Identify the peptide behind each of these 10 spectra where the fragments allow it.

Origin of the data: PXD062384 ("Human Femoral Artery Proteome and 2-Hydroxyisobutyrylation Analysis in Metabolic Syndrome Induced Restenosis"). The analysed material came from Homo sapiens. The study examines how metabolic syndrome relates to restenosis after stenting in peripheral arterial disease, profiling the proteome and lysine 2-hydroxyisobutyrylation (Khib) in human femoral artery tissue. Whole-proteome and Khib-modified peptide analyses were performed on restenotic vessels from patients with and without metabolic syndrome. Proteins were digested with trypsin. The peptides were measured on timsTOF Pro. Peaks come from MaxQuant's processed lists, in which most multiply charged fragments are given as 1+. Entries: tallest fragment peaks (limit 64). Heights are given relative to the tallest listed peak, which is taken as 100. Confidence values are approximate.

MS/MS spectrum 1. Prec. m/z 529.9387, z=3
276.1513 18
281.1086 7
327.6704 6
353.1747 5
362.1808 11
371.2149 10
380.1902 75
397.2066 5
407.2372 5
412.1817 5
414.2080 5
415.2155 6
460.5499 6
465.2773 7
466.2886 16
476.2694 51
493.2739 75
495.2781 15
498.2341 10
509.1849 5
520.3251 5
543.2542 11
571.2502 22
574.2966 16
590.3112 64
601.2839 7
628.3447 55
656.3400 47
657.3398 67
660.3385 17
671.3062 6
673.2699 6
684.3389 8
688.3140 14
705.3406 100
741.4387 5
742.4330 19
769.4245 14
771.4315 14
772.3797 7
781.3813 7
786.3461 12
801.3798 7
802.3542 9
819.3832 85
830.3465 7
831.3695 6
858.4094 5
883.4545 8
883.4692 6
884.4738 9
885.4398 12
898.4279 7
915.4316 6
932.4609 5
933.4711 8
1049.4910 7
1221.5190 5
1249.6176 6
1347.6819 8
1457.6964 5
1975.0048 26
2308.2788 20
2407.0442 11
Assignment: LEHLYLNN(+0.98)NSIEK
Certainty: fairly high, 95%
Other possibilities: LEHLYLNNN(+0.98)SIEK [very low, 5%]
The peaks do not settle the modification site.
Cleavages seen: 8 of 12
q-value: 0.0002
Species: Homo sapiens
Fragment ions (top candidate): y2 +EK 276.1513, y4 +SI 476.2694, y5 +N 590.3112, y6 +N(+0.98) 705.3406, y6(2+) 353.1747, y7 +N 819.3832, y8 +L 932.4609, b3 +LEH 380.1902, b4 +L 493.2739, b5 +Y 656.3400, b6 +L 769.4245, b7 +N 883.4692, y6-17 688.3140, y7-18 801.3798, y7-17 802.3542, y8-17 915.4316, y12-17 1457.6964, b3-18 362.1808, a4 465.2773, a5 628.3447, internal EHLY 543.2542

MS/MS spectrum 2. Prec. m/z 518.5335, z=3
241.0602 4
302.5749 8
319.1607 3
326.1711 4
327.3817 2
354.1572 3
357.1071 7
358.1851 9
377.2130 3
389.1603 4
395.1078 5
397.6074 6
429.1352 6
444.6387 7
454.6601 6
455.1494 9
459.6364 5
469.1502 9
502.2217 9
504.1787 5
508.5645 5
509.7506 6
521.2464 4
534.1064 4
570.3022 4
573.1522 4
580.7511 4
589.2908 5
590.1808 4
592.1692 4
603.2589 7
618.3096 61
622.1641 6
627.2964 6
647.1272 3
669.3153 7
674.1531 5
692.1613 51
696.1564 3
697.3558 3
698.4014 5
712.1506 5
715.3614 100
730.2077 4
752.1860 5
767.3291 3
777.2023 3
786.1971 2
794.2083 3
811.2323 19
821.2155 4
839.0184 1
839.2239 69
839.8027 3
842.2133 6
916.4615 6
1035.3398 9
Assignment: C(+119.00)HGC(+57.02)DFPVEAGDK
Certainty: very low, 35%
Other possibilities: another sequence or form [medium, 65%]
Fragment ions: y3 +GDK 319.1607, y6 +VEA 618.3096, y7 +P 715.3614, y7(2+) 358.1851, b5 692.1613, b6 +F 839.2239, b8 +PV 1035.3398, y7-18 697.3558, b5-18 674.1531, b6-18 821.2155, b7-18(2+) 459.6364, a6 811.2323, internal PVE 326.1711

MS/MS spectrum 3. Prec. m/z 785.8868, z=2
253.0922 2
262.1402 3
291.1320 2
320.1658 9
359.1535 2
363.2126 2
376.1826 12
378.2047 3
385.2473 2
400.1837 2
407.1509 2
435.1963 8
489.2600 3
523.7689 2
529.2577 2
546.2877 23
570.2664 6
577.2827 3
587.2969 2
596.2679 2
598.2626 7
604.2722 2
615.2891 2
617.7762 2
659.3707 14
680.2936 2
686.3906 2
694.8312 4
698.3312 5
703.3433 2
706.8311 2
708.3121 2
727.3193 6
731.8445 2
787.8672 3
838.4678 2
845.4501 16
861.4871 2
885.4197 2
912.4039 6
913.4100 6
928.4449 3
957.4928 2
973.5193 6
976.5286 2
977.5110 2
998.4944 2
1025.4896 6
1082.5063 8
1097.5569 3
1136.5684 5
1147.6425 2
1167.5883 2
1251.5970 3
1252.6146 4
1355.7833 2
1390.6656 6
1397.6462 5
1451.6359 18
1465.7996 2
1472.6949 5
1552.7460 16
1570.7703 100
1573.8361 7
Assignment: (+26.02)-VGHDYQWIGLNDK
Certainty: fairly high, 85%
Other possibilities: another sequence or form [very low, 15%]
Cleavages seen: 10 of 12
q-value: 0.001
Species: Homo sapiens
Fragment ions: y2 +DK 262.1402, y3 +N 376.1826, y4 +L 489.2600, y5 +G 546.2877, y6 +I 659.3707, y7 +W 845.4501, y8 +Q 973.5193, y9 +Y 1136.5684, y10 +D 1251.5970, y11(2+) +H 694.8312, b3 +(+26.02)-VGH 320.1658, b4 +D 435.1963, b5 +Y 598.2626, b7 +QW 912.4039, b8 +I 1025.4896, b9 +G 1082.5063, y3-17 359.1535, y5-17 529.2577, b6-18 708.3121, a5 570.2664, p 1570.7703, internal GLND 400.1837, b7 iso1 913.4100

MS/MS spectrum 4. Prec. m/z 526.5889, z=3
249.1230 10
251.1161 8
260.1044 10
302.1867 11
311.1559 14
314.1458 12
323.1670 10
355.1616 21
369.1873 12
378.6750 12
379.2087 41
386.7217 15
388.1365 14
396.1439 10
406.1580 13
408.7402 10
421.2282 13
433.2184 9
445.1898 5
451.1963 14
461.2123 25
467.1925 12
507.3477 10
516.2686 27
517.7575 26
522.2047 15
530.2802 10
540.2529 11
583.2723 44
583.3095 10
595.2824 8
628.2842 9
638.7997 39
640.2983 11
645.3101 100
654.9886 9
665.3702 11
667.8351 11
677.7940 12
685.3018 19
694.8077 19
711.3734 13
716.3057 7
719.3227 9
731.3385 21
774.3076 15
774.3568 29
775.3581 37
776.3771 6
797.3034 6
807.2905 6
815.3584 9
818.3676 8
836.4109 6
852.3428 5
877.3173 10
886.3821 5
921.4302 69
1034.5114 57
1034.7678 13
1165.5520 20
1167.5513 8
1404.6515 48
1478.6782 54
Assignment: VGQQMIFEEHGFR
Certainty: high, 99%
Cleavages seen: 8 of 12
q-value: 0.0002
Species: Homo sapiens
Fragment ions: y3 +GFR 379.2087, y4 +H 516.2686, y5 +E 645.3101, y6 +E 774.3568, y7 +F 921.4302, y7(2+) 461.2123, y8 +I 1034.5114, y8(2+) 517.7575, y9 +M 1165.5520, y9(2+) 583.2723, y12 +GQQ 1478.6782, y5-17 628.2842, y6-18(2+) 378.6750, y10-17(2+) 638.7997, y11-17 1404.6515, y12-17(2+) 731.3385, internal QM 260.1044, internal GQQ 314.1458, internal GQQM 445.1898

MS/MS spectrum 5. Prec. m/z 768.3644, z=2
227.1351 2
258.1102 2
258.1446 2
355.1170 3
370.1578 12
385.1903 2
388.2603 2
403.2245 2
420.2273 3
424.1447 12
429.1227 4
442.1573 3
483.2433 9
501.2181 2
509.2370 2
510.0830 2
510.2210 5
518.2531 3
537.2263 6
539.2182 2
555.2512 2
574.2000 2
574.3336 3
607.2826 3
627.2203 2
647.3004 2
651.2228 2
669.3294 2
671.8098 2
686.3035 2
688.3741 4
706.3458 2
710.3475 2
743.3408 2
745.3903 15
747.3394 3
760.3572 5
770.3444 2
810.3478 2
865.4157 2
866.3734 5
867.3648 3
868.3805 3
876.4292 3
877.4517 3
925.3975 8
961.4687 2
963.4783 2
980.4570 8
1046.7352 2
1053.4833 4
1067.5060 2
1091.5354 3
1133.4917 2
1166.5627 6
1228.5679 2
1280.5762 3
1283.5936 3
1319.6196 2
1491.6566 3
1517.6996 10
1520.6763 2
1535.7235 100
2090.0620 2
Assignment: (+26.02)-EVDLKDYEDQQK
Certainty: fairly high, 85%
Other possibilities: another sequence or form [very low, 15%]
Cleavages seen: 7 of 11
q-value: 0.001
Species: Homo sapiens
Fragment ions: y3 +QQK 403.2245, y4 +D 518.2531, y5 +E 647.3004, y6 +Y 810.3478, y7 +D 925.3975, y8 +K 1053.4833, y9 +L 1166.5627, b3 +(+26.02)-EVD 370.1578, b4 +L 483.2433, b9 1133.4917, y2-17 258.1446, b8-17(2+) 501.2181, b11-18(2+) 686.3035, a2 227.1351

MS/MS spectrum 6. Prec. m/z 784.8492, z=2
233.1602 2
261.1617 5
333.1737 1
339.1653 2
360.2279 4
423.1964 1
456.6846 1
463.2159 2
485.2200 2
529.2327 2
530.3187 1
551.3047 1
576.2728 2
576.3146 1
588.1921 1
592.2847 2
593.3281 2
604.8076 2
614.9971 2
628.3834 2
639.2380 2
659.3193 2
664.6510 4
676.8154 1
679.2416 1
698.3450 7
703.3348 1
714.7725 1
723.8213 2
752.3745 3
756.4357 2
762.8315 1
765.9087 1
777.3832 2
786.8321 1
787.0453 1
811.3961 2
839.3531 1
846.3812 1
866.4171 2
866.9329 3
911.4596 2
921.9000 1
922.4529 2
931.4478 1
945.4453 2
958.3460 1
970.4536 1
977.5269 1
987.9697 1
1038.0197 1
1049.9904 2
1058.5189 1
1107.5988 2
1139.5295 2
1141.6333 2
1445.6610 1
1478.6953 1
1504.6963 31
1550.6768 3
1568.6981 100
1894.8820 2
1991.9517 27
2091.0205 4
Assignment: TDM(+15.99)FQTVDLFEGK + a sodium ion in place of a proton (+21.982 Da) (site open)
Certainty: low, 40%
Other possibilities: another sequence or form [low, 60%]
Fragment ions: y3 +EGK 333.1737, y5 +LF 593.3281, y9 1058.5189, y11(2+) +M(+15.99)F 676.8154, b5 639.2380, b7 +TV 839.3531, y4-17 463.2159, y7-18 811.3961, b8-18 958.3460

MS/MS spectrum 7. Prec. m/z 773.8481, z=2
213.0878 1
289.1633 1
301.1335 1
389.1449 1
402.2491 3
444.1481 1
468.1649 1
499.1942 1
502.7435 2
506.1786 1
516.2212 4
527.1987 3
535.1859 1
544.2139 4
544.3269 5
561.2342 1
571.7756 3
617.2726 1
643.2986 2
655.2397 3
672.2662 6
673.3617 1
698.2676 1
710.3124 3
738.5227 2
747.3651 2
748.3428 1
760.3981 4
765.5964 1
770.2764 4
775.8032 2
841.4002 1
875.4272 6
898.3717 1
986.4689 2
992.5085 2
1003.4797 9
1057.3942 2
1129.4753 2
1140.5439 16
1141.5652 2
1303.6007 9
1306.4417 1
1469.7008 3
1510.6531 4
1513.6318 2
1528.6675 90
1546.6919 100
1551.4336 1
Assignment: QN(+0.98)YHQDSEAAINR
Certainty: high, 98%
Cleavages seen: 9 of 12
Species: Homo sapiens
Fragment ions: y2 +NR 289.1633, y3 +I 402.2491, y5 +AA 544.3269, y6 +E 673.3617, y7 +S 760.3981, y8 +D 875.4272, y9 +Q 1003.4797, y10 +H 1140.5439, y11 +Y 1303.6007, b4 544.2139, b5 +Q 672.2662, y9-17 986.4689, y11-18(2+) 643.2986, b3-18 389.1449, b4-17 527.1987, b5-17 655.2397, b6-17 770.2764, b9-17 1057.3942, a4 516.2212, p 1546.6919

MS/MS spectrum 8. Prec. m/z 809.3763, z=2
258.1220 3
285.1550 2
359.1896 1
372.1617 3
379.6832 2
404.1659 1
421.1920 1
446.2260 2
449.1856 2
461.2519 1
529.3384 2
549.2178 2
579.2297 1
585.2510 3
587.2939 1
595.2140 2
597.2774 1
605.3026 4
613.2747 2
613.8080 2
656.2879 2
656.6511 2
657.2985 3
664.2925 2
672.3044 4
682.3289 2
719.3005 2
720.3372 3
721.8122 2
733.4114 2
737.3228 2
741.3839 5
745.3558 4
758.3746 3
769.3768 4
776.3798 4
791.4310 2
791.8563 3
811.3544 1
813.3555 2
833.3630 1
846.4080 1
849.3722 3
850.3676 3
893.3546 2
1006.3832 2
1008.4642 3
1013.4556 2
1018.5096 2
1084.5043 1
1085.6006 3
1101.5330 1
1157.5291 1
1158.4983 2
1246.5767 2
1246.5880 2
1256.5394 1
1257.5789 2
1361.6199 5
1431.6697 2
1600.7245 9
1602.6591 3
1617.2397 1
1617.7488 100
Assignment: WANFHLEN(+0.98)SGWQK
Certainty: fairly high, 90%
Cleavages seen: 9 of 12
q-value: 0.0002
Species: Homo sapiens
Fragment ions: y3 +WQK 461.2519, y5 +SG 605.3026, y6 +N(+0.98) 720.3372, y7 +E 849.3722, y10 +FHL 1246.5880, y12 +AN 1431.6697, b2 +WA 258.1220, b3 +N 372.1617, b5 +FH 656.2879, b6 +L 769.3768, b8 +EN(+0.98) 1013.4556, b11(2+) +SGW 672.3044, y5-18 587.2939, a6 741.3839, p 1617.7488

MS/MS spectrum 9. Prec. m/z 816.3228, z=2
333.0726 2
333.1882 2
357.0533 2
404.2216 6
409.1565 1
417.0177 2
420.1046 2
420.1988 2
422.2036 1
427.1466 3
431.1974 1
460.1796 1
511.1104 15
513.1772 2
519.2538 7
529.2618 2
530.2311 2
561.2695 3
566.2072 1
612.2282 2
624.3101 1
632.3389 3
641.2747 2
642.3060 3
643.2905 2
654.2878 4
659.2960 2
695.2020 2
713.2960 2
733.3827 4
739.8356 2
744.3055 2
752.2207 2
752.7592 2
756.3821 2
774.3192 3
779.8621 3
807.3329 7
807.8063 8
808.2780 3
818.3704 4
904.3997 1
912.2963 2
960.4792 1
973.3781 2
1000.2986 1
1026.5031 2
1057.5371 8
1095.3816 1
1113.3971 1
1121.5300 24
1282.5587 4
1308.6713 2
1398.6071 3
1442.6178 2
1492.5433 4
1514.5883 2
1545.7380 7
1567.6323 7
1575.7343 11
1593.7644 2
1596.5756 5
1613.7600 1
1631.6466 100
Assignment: C(+119.00)QC(+57.02)PSGM(+15.99)TLDATGR
Certainty: fairly high, 85%
Other possibilities: another sequence or form [very low, 15%]
Cleavages seen: 9 of 13
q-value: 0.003
Species: Homo sapiens
Fragment ions: y3 +TGR 333.1882, y4 +A 404.2216, y5 +D 519.2538, y6 +L 632.3389, y7 +T 733.3827, y11 1121.5300, y11(2+) 561.2695, y12(2+) +C(+57.02) 641.2747, b3 +C(+119.00)QC(+57.02) 511.1104, b5 +PS 695.2020, b6 +G 752.2207, b8 +M(+15.99)T 1000.2986, b9 +L 1113.3971, y10-64 960.4792, y11-64 1057.5371, b2-18 333.0726, b9-18 1095.3816, p-17(2+) 807.8063

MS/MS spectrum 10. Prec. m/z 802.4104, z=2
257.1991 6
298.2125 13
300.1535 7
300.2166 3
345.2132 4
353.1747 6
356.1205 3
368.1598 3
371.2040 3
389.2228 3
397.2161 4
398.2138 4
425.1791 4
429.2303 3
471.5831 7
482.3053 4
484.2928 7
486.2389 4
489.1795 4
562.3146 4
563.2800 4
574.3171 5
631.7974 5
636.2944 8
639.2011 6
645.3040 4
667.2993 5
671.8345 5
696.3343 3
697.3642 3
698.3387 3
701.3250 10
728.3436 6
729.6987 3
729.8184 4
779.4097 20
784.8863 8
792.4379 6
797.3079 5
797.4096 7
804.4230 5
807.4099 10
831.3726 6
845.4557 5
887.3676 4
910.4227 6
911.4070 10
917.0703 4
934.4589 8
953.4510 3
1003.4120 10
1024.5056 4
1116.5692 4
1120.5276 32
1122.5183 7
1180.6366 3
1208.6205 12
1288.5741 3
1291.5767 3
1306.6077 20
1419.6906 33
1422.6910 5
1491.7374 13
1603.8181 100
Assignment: LALWGEHTGQ(+0.98)LYSK
Certainty: low, 60%
Other possibilities: another sequence or form [low, 40%]
Fragment ions: y7 797.4096, y8 +H 934.4589, y10 +GE 1120.5276, y11 +W 1306.6077, y12 +L 1419.6906, b3 +LAL 298.2125, b4 +W 484.2928, b7 +GEH 807.4099, p 1603.8181, internal GQ(+0.98)L 300.1535, internal EHT 368.1598, internal GEHT 425.1791, internal LWGE 486.2389